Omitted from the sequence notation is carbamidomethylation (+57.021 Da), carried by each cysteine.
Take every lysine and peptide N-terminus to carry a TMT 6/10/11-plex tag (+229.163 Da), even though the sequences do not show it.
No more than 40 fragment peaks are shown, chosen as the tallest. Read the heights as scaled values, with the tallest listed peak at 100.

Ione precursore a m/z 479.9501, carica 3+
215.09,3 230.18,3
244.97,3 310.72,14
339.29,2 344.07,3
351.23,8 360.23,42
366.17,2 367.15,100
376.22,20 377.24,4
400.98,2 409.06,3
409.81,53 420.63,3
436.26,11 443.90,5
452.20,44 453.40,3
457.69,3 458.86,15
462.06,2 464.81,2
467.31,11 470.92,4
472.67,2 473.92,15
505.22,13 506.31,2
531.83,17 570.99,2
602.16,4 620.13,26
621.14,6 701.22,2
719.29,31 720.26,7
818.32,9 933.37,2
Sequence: NYIVVDEK
Posterior probability: 99%
Also possible: none found
Modified residues: only the fixed ones | Matched intensity: 55% | Bonds covered: 4 of 7 | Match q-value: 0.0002 | Protein match: Unconventional myosin-XVIIIa (Myo18a, Q9JMH9) | Location: 1135-1142 | Measured neutral mass: 1436.828 Da | Residues whose order the peaks leave open: Y2-V5
Assigned peaks: 409.81 = b5²⁺ or y5²⁺; 360.23 = y4²⁺ or b4²⁺; 719.29 = y4 or b4; 620.13 = y3; 376.22 = y1; 531.83 = b7²⁺; 473.92 = parent-H2O³⁺; 310.72 = y3²⁺ or b3²⁺; 505.22 = y2; 467.31 = b6²⁺; 818.32 = y5 or b5; 351.23 = b4-H2O²⁺ or y4-H2O²⁺; 621.14 = y3+i; 377.24 = y1+i; 344.07 = b1; 506.31 = y2+i; 933.37 = b6

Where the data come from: Sample organism: Mus musculus. Proteolysis was carried out with trypsin. Method used for fragmentation: CID. Expect fragment mass errors of up to 0.5 m/z.